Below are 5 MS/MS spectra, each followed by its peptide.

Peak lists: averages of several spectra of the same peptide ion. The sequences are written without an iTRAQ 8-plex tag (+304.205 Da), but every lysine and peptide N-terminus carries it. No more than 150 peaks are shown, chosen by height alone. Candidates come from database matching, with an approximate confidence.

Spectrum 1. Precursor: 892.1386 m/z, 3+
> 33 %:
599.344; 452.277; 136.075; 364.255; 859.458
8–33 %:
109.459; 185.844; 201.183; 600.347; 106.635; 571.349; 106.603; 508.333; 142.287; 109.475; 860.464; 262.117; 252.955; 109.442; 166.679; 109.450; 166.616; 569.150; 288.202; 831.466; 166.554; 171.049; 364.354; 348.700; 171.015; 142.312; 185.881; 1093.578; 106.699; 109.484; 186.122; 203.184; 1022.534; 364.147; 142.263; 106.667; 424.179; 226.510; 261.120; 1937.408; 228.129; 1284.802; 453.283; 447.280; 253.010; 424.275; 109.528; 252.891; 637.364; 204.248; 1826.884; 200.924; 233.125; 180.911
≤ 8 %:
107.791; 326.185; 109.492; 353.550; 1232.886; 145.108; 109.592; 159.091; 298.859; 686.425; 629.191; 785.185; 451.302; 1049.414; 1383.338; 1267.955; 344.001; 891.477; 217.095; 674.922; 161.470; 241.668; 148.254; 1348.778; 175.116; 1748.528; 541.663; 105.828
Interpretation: FFPYYAFNVLGGLDEEGK [90%]
Matched intensity: 34%
Interpreted peaks:
y1	451.302
y2	508.333
y3	637.364
b1	452.277
b2	599.344
b4	859.458
b5	1022.534
b6	1093.578
a1	424.275
a2	571.349
a4	831.466
internal LGG	228.129
internal PYY	424.179
Imm-Y	136.075
b1 13C	453.283
b2 13C	600.347
b4 13C	860.464

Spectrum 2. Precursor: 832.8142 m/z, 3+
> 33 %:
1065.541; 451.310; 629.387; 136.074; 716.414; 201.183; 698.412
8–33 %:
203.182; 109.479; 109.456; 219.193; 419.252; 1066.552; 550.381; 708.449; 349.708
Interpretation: GGPISYADIIQLAGQSAVK [90%]
Matched intensity: 71%
Interpreted peaks:
y1	451.310
y2	550.381
y4	708.449
b2	419.252
b4	629.387
b5	716.414
b8	1065.541
b5-H2O	698.412
Imm-Y	136.074
b8 13C	1066.552

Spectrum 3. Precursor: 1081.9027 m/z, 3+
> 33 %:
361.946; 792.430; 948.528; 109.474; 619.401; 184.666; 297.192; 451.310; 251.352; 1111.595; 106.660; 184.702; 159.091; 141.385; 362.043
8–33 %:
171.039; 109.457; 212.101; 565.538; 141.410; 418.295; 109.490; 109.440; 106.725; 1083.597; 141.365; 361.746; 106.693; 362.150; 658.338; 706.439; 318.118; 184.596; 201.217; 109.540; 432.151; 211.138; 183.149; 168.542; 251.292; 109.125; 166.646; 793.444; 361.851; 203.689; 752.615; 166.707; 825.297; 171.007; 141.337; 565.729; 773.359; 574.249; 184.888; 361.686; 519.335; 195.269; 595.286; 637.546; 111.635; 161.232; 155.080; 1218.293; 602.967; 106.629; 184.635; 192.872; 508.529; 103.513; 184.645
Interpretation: LTGTDVGYPGGLWFDPLGWGSGSPAK [90%]
Matched intensity: 26%
Interpreted peaks:
y1	451.310
y3	619.401
y4	706.439
b1	418.295
b2	519.335
b5	792.430
b7	948.528
b8	1111.595
a8	1083.597
internal PGG	212.101
internal PGGLWF	658.338
Imm-W	159.091
b5 13C	793.444

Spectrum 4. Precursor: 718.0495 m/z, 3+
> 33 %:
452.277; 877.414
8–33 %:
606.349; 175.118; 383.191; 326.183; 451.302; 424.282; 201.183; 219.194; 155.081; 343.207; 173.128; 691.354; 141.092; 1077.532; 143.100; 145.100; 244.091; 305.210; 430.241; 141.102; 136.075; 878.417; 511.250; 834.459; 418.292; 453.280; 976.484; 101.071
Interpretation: FPGIDQITVGENFSPAR [99%]
Matched intensity: 73%
Interpreted peaks:
y1	175.118
y3	343.207
y4	430.241
y6	691.354
y8	877.414
y9	976.484
y10	1077.532
b1	452.277
b3	606.349
b5	834.459
y3-NH3	326.183
a1	424.282
internal PG	155.081
internal DQ	244.091
internal PGID	383.191
internal PGIDQ	511.250
Imm-Q	101.071
intact tag	305.210
b1 13C	453.280
y8 13C	878.417

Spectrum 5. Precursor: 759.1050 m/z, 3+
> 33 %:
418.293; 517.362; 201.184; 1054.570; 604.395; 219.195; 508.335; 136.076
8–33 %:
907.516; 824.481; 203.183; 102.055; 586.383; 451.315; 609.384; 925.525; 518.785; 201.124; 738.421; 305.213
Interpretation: LVSYGTEVTAIVETGK [99%]
Matched intensity: 80%
Interpreted peaks:
y1	451.315
y2	508.335
y3	609.384
y4	738.421
b1	418.293
b2	517.362
b3	604.395
b5	824.481
b6	925.525
b7	1054.570
b3-H2O	586.383
b6-H2O	907.516
internal VT	201.124
Imm-E	102.055
Imm-Y	136.076
intact tag	305.213

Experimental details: organism=Arabidopsis thaliana. Fragmentation mode: HCD.